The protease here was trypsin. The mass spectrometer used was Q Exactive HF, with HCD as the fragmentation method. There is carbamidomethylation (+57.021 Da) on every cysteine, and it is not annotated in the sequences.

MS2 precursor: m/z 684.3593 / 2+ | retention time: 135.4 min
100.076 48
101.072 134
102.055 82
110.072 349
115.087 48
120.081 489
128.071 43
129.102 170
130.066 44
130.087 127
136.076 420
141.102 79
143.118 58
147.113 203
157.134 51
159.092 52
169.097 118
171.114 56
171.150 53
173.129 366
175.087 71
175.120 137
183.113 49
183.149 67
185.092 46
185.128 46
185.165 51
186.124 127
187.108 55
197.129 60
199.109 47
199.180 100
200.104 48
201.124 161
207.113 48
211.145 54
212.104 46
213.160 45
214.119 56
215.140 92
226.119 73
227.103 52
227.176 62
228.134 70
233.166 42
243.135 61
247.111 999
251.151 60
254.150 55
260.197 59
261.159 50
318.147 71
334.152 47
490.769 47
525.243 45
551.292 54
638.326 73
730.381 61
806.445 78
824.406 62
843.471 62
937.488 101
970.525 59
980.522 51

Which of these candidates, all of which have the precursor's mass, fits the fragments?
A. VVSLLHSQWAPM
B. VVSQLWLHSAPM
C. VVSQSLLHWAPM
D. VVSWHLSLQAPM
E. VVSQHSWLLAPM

The answer is E, VVSQHSWLLAPM.

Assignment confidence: probable
Ion assignments: 101.072: Q immonium, 110.072: H immonium, 159.092: W immonium, 171.150: a2, 247.111: y2, 318.147: y3, 551.292: b5, 638.326: b6, 824.406: b7, 937.488: b8